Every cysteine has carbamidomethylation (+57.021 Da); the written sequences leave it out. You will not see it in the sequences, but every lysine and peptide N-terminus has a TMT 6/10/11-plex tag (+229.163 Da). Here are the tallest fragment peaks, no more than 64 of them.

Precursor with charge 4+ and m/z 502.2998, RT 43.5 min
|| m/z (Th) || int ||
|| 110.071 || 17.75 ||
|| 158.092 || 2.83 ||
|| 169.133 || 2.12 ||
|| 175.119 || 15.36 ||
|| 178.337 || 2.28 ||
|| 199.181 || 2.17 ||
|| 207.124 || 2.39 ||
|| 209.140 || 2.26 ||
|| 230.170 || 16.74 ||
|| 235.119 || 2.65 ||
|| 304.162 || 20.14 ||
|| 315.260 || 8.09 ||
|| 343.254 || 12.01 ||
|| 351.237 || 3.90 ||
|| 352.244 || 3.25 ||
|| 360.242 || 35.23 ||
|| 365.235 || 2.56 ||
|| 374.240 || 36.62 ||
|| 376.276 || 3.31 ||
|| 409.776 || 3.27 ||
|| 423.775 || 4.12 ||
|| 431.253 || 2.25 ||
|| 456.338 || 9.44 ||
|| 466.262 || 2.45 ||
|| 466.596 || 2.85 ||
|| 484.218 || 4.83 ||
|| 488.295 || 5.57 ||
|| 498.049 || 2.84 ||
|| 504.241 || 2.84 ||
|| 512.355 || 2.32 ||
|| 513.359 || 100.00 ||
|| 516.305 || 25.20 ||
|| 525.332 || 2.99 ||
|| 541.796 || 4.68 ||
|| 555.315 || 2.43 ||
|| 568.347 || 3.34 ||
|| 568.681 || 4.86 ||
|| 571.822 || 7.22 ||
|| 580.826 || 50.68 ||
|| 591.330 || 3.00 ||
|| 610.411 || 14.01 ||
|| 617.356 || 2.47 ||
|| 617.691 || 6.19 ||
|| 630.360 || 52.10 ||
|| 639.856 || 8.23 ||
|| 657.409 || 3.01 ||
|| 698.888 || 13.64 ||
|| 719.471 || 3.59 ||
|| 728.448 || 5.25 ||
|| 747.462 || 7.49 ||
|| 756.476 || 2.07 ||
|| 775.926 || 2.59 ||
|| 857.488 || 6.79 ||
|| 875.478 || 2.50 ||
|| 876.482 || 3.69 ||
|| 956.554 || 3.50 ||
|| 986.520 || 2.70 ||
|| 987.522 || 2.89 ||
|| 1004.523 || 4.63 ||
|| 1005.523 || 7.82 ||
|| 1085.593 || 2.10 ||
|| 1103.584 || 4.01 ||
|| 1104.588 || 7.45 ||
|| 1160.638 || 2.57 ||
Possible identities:
1. LLGPHVEGLKAEER [very high]
Mods: only the fixed ones | Formula: C84[13C]8H154N22[15N]2O25 | Intensity explained: 74% | Bond coverage: 12 of 13 | Protein: Mesothelin (MSLN, Q13421) | Taxon: Homo sapiens | Precursor neutral mass: 2005.170 Da | Stretches of unproven order: G8-L9
Explained peaks: 175.119 (y1); 304.162 (y2); 504.241 (y4); 431.253 (y5++); 516.305 (y7++); 1160.638 (y8); 580.826 (y8++); 630.360 (y9++); 698.888 (y10++); 466.262 (y10+++); 775.926 (y12++); 555.315 (y13+++); 343.254 (b1); 456.338 (b2); 513.359 (b3); 610.411 (b4); 374.240 (b5++); 423.775 (b6++); 488.295 (b7++); 525.332 (b11+++); 568.347 (b12+++); 158.092 (y1-NH3); 571.822 (y8-H2O++); 365.235 (b5-H2O++); 315.260 (a1); 207.124 (internal PH-CO); 235.119 (internal PH); 657.409 (internal EGLK); 110.071 (imm H); 230.170 (cleaved tag); 466.596 (y10+++ isotope); 568.681 (b12+++ isotope)

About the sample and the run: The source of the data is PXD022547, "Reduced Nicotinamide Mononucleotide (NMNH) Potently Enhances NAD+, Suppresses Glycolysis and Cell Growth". Sample organism: Homo sapiens. Sample details: material: cultured cells. The proteins were cleaved with trypsin. Acquired on Orbitrap Fusion Lumos with HCD.